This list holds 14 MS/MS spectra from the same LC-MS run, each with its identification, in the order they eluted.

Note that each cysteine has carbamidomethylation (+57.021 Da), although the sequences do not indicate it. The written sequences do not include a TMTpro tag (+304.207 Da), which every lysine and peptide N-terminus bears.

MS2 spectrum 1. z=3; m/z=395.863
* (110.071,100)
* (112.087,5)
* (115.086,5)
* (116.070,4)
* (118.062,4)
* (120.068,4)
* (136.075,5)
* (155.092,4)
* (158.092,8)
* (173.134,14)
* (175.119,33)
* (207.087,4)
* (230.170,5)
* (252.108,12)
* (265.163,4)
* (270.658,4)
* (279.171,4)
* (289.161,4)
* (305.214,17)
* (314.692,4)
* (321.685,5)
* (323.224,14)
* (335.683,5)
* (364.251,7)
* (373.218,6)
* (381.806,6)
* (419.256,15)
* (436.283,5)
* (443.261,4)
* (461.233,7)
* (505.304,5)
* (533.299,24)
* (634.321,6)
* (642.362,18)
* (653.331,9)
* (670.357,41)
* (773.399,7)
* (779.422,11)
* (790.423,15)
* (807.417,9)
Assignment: NNHHNM(+15.99)V [probable, 90%]
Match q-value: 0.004; Neutral mass: 1184.567 Da
Peak identities: b1 (419.256), b2 (533.299), b3 (670.357), b3(2+) (335.683), b4 (807.417), b5(2+) (461.233), b3-NH3 (653.331), a2 (505.304), a3 (642.362), a4 (779.422), NH internal (252.108), imm. H (110.071), tag ion (305.214)

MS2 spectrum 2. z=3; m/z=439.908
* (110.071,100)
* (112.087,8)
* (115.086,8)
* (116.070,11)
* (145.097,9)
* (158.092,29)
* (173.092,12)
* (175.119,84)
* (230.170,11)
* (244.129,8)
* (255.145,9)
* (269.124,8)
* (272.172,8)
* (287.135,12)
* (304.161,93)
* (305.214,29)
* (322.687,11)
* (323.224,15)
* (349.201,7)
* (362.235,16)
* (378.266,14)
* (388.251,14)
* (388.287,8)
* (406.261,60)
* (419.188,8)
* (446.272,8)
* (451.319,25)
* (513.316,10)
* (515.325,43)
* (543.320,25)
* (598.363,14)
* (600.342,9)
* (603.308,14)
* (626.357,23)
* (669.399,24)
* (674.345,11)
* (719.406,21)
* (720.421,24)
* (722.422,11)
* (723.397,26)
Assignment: THTAAIDER [secure, 99%]
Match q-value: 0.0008; Neutral mass: 1316.702 Da
Peak identities: y1 (175.119), y2 (304.161), y3 (419.188), y5 (603.308), y6 (674.345), b1 (406.261), b2 (543.320), b3(2+) (322.687), y1-NH3 (158.092), y2-NH3 (287.135), b3-H2O (626.357), b4-H2O(2+) (349.201), a1 (378.266), a2 (515.325), TA-CO internal (145.097), TA internal (173.092), TAA internal (244.129), imm. H (110.071), imm. R-NH3 (112.087), tag ion (305.214)

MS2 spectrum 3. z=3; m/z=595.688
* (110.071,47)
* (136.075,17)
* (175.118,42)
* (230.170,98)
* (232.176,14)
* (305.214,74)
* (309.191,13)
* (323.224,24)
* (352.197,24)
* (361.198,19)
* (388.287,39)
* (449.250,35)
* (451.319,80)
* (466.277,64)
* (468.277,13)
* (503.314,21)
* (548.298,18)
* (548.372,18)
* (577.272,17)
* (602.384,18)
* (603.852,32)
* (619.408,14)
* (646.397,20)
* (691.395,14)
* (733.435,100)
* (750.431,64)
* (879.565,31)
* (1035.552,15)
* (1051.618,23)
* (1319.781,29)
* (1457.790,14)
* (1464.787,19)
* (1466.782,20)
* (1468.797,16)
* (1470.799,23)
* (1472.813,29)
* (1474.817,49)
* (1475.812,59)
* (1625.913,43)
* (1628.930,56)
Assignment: GEKEPGLPPPR [probable, 90%]
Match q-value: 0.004; Neutral mass: 1784.042 Da
Peak identities: y1 (175.118), y4 (466.277), y7 (733.435), b6(2+) (603.852), b7 (1319.781), y3-NH3 (352.197), y4-NH3 (449.250), EKE internal (691.395), tag ion (305.214)

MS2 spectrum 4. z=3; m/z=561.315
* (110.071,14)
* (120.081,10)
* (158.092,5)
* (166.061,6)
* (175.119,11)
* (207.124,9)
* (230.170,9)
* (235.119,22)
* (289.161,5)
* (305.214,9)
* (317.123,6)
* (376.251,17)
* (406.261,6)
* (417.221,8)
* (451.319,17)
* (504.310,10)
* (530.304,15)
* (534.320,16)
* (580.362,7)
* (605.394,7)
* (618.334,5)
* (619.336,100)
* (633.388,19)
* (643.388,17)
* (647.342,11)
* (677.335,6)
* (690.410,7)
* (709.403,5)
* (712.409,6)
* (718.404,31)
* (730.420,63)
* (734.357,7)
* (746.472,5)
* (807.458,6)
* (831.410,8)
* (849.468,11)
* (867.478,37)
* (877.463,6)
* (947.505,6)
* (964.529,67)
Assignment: AQDVPHSLLQGGR [secure, 99%]
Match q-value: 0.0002; Neutral mass: 1680.923 Da
Peak identities: y1 (175.119), y3 (289.161), y4 (417.221), y5 (530.304), y6 (643.388), y7 (730.420), y8 (867.478), y9 (964.529), b1 (376.251), b2 (504.310), b3 (619.336), b4 (718.404), y1-NH3 (158.092), y7-H2O (712.409), y8-H2O (849.468), y9-NH3 (947.505), a4 (690.410), PH-CO internal (207.124), PH internal (235.119), imm. H (110.071), tag ion (305.214)

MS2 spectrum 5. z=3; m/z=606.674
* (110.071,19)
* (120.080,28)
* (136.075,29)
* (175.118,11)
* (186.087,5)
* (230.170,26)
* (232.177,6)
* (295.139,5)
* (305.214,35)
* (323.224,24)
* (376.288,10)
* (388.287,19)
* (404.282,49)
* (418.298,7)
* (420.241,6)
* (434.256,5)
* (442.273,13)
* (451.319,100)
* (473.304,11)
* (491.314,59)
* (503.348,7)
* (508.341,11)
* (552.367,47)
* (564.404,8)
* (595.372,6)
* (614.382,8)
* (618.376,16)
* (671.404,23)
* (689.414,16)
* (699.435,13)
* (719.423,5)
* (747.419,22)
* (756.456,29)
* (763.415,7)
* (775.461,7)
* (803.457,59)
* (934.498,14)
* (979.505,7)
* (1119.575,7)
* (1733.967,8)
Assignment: VSPTNMQGFTK [secure, 99%]
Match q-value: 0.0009; Neutral mass: 1817.000 Da
Peak identities: y1 (451.319), y2 (552.367), y3 (699.435), y4 (756.456), b1 (404.282), b2 (491.314), b4 (689.414), b5 (803.457), b6 (934.498), b8 (1119.575), b2-H2O (473.304), b4-H2O (671.404), a1 (376.288), a5 (775.461), QG internal (186.087), imm. F (120.080), tag ion (305.214)

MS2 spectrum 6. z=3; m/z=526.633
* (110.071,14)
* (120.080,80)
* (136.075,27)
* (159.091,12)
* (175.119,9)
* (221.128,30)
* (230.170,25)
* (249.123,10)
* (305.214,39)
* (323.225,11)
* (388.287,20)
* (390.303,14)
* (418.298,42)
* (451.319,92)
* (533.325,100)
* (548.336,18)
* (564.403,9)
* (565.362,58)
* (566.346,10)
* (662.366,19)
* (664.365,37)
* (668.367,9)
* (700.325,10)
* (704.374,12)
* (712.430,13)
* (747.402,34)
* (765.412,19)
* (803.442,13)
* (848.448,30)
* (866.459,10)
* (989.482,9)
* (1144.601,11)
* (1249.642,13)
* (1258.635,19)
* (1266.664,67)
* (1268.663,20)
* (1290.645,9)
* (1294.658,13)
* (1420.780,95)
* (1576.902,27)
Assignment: IDMTTFNK [secure, 99%]
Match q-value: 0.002; Neutral mass: 1576.877 Da
Peak identities: y1 (451.319), y2 (565.362), y3 (712.430), b1 (418.298), b2 (533.325), b3 (664.365), b4 (765.412), b5 (866.459), y2-NH3 (548.336), b4-H2O (747.402), b5-H2O (848.448), a1 (390.303), TF-CO internal (221.128), TF internal (249.123), imm. F (120.080), tag ion (305.214)

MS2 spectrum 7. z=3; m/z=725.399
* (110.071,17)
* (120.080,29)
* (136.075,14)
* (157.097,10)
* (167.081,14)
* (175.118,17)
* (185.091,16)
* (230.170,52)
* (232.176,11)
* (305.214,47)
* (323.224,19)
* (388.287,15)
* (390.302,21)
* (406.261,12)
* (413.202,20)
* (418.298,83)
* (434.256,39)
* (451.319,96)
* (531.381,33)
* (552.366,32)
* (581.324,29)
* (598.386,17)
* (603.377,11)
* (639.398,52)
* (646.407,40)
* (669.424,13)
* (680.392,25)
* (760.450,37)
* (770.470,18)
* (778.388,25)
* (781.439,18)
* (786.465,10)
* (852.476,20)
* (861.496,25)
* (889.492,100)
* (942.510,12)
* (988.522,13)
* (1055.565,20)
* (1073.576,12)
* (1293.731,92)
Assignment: IIDNEPSIDSFSTK [secure, 99%]
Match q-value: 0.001; Neutral mass: 2173.175 Da
Peak identities: y1 (451.319), y2 (552.366), y3 (639.398), y4 (786.465), y6 (988.522), b1 (418.298), b2 (531.381), b3 (646.407), b4 (760.450), b5 (889.492), b7 (1073.576), b7-H2O (1055.565), a1 (390.302), a5 (861.496), PS-CO internal (157.097), PS-H2O internal (167.081), PS internal (185.091), PSID internal (413.202), imm. F (120.080), tag ion (305.214)
Probably mixed in: EFVTAFK (2+), giving b2 (581.324), y2 (598.386), y3 (669.424), b3 (680.392), y4 (770.470), b4 (781.439), b5 (852.476)

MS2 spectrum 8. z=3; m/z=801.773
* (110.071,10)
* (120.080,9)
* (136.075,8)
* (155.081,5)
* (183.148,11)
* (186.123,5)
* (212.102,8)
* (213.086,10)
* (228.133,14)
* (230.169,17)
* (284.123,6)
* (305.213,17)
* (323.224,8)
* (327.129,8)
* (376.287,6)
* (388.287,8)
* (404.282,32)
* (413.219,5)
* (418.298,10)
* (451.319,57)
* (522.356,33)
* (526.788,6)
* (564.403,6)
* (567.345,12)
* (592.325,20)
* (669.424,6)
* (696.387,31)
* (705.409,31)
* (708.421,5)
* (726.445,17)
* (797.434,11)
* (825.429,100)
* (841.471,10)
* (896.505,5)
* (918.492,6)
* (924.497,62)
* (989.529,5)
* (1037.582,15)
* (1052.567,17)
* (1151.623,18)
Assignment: VYEEVLNVTPNDGFAK [secure, 99%]
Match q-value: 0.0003; Neutral mass: 2402.297 Da
Peak identities: y1 (451.319), y2 (522.356), y3 (669.424), y4 (726.445), y5 (841.471), y7 (1052.567), y7(2+) (526.788), b1 (404.282), b2 (567.345), b3 (696.387), b4 (825.429), b5 (924.497), b6 (1037.582), b7 (1151.623), a1 (376.287), a4 (797.434), a5 (896.505), PN internal (212.102), LN internal (228.133), PND internal (327.129), imm. F (120.080), imm. Y (136.075), tag ion (305.213)

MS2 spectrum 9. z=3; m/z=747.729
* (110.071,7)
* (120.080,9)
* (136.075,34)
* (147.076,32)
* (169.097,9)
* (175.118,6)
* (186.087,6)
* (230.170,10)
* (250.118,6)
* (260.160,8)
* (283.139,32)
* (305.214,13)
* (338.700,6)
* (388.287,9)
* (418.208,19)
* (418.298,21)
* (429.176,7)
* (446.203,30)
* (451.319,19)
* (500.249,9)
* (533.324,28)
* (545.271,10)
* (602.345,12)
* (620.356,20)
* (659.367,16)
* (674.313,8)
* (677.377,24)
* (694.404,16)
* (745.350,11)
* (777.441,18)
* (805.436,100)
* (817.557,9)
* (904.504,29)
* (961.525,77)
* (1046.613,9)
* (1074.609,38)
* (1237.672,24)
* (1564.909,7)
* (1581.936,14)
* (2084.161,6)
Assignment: LDSGQVGLYPANYVEAIQ [secure, 99%]
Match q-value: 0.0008; Neutral mass: 2240.165 Da
Peak identities: y1 (147.076), y2 (260.160), b1 (418.298), b2 (533.324), b3 (620.356), b4 (677.377), b5 (805.436), b6 (904.504), b7 (961.525), b8 (1074.609), b9 (1237.672), b3-H2O (602.345), b4-H2O (659.367), a5 (777.441), a8 (1046.613), PA internal (169.097), GQ internal (186.087), PAN internal (283.139), YPAN internal (446.203), PANYV internal (545.271), PANYVE internal (674.313), imm. Y (136.075), tag ion (305.214)

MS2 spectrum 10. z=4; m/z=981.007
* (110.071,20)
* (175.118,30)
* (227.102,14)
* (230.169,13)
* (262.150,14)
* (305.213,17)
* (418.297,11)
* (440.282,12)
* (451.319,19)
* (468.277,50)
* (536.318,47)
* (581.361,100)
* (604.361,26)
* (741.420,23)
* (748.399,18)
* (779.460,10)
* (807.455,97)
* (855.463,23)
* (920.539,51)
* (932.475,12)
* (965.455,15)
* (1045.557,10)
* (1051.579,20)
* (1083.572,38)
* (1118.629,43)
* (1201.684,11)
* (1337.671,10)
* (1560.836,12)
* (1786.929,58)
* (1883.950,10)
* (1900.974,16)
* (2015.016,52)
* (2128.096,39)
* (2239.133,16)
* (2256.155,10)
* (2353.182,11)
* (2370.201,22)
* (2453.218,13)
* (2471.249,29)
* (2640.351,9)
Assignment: YLPEIMNDGLTNQINNPEVEVDITRPDTFIR [secure, 99%]
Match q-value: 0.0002; Neutral mass: 3919.999 Da
Peak identities: y1 (175.118), y4 (536.318), y6 (748.399), y9 (1118.629), y13 (1560.836), y15 (1786.929), y16 (1900.974), y17 (2015.016), y18 (2128.096), y19 (2256.155), y20 (2370.201), y21 (2471.249), b1 (468.277), b2 (581.361), b4 (807.455), b5 (920.539), b6 (1051.579), b9 (1337.671), y16-NH3 (1883.950), y19-NH3 (2239.133), y20-NH3 (2353.182), y21-H2O (2453.218), a1 (440.282), a4 (779.460), PE internal (227.102), tag ion (305.213)

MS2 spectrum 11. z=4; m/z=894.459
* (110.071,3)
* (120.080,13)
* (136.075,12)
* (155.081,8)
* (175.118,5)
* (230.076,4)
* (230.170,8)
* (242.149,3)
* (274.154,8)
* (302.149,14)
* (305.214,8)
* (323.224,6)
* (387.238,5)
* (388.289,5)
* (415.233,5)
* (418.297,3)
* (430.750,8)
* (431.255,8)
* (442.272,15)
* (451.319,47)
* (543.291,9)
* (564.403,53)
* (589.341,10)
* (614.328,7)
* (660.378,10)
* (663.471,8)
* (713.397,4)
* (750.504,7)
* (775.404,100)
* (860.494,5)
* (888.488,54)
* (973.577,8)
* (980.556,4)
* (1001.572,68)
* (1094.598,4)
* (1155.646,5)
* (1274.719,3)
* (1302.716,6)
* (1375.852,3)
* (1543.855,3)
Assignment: HFADLLPGFLQAVNDSCYQNDDSVLK [secure, 99%]
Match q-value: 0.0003; Neutral mass: 3573.807 Da
Peak identities: y1 (451.319), y2 (564.403), y3 (663.471), y4 (750.504), y6 (980.556), y7 (1094.598), b1 (442.272), b2 (589.341), b3 (660.378), b4 (775.404), b5 (888.488), b6 (1001.572), b8 (1155.646), b9 (1302.716), b11 (1543.855), a5 (860.494), a6 (973.577), a9 (1274.719), PG internal (155.081), ND internal (230.076), LQ internal (242.149), PGF internal (302.149), LPGF internal (415.233), PGFLQ internal (543.291), PGFLQA internal (614.328), imm. H (110.071), imm. F (120.080), imm. Y (136.075), tag ion (305.214)

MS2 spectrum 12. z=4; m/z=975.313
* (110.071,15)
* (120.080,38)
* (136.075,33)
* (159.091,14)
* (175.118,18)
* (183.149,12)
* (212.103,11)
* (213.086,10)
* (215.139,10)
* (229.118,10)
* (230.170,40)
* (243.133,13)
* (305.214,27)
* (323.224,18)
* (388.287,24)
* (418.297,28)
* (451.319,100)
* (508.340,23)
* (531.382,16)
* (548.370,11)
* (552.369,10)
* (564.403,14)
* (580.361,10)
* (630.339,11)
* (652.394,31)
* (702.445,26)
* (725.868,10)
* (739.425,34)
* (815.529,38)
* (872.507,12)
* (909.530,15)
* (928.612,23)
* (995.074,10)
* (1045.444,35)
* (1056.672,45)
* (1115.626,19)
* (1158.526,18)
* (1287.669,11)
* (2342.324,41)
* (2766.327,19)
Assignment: ILGNLLQPPNERPELPSGLYVLGLTGISGSGK [probable, 90%]
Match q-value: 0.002; Neutral mass: 3897.223 Da
Peak identities: y1 (451.319), y2 (508.340), y4 (652.394), y5 (739.425), y7 (909.530), b1 (418.297), b2 (531.382), b4 (702.445), b5 (815.529), b6 (928.612), b7 (1056.672), b15(2+) (995.074), b18(2+) (1115.626), PN internal (212.103), LT internal (215.139), EL internal (243.133), imm. Y (136.075), tag ion (305.214)

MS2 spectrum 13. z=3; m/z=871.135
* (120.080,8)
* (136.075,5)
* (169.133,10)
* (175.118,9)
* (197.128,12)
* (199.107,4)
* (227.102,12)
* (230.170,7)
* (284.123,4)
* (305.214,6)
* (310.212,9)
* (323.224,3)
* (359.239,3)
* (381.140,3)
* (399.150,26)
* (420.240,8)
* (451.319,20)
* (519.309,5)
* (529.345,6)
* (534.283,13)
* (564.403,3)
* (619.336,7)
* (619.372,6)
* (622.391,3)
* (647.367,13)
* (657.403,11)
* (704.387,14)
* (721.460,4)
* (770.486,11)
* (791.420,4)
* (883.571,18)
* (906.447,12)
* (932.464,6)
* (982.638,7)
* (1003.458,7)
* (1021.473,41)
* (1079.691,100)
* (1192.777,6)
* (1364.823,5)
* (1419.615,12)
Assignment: DNLGSDDPEGDIPVLLQAVLAR [secure, 99%]
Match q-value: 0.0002; Neutral mass: 2610.383 Da
Peak identities: y1 (175.118), y3 (359.239), y5 (529.345), y6 (657.403), y7 (770.486), y8 (883.571), y9 (982.638), y10 (1079.691), y11 (1192.777), y13 (1364.823), b1 (420.240), b2 (534.283), b3 (647.367), b4 (704.387), b5 (791.420), b6 (906.447), b7 (1021.473), b11 (1419.615), b7-H2O (1003.458), a3 (619.372), PV-CO internal (169.133), PV internal (197.128), PE-CO internal (199.107), PE internal (227.102), PEG internal (284.123), IPV internal (310.212), DPEG internal (399.150), PVLLQA internal (622.391), tag ion (305.214)

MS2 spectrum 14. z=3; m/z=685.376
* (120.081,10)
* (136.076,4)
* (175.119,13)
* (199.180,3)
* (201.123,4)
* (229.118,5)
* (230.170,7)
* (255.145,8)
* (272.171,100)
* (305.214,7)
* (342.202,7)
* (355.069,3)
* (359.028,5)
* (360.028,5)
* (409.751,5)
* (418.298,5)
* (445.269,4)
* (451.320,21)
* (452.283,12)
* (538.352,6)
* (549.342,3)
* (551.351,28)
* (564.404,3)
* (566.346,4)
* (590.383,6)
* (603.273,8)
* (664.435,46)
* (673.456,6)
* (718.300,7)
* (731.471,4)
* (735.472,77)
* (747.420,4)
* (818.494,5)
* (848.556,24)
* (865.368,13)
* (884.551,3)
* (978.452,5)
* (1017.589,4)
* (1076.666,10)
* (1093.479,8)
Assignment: FVLALLDLFDSEDPR [secure, 99%]
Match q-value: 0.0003; Neutral mass: 2053.106 Da
Peak identities: y1 (175.119), y2 (272.171), y5 (603.273), y6 (718.300), y7 (865.368), y8 (978.452), y9 (1093.479), b1 (452.283), b2 (551.351), b3 (664.435), b4 (735.472), b5 (848.556), b7 (1076.666), y2-NH3 (255.145), LD-CO internal (201.123), LD internal (229.118), LLD internal (342.202), imm. F (120.081), tag ion (305.214)

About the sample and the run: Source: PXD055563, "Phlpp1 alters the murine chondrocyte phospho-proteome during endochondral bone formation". The material is from Mus musculus. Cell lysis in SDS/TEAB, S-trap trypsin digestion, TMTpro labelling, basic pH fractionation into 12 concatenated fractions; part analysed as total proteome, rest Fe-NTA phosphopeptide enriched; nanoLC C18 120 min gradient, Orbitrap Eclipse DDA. Sample details: material: chondrocytes; extract: total protein (unenriched); fraction: 02. The protease used was trypsin.